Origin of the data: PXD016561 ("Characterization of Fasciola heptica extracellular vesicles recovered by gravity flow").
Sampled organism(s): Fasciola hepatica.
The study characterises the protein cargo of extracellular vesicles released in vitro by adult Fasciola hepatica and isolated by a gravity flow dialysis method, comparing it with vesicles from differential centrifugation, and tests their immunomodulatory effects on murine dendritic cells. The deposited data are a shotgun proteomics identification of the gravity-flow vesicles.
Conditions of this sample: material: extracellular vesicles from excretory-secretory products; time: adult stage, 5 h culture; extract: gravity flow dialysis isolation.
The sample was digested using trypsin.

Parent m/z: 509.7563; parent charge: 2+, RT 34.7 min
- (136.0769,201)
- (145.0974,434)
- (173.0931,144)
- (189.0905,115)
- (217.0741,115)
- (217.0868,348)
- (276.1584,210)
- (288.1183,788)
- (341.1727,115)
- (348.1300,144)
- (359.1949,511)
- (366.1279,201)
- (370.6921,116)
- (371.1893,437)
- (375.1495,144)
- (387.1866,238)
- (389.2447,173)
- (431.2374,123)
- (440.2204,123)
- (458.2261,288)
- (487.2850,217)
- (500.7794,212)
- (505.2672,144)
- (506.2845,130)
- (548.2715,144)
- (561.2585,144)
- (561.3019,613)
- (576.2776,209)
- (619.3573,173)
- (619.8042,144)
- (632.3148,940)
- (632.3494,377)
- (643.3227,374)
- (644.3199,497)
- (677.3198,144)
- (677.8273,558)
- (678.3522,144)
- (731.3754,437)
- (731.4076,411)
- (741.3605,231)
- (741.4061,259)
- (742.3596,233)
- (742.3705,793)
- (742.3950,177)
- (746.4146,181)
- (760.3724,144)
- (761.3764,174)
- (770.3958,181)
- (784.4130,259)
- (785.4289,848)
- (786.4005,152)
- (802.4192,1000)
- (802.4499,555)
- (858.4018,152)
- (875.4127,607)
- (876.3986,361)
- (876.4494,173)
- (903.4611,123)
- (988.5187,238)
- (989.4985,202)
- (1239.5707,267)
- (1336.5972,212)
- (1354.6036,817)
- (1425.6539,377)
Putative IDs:
1) SEAVAGDLEK [almost certain, 98%]
Theoretical neutral mass: 1017.4979 Da | Error: +0.2 ppm | Matched intensity: 26% | Order not shown by the fragments: S1-E2, G6-D7, E9-K10
Identified fragments: a2 = 189.09, y2 = 276.16, b3 = 288.12, a4 = 359.19, b4 = 387.19, y3 = 389.24, b5-H2O = 440.22, b5 = 458.23, y6 = 632.31, y7 = 731.41, y8-H2O = 784.41, y8 = 802.42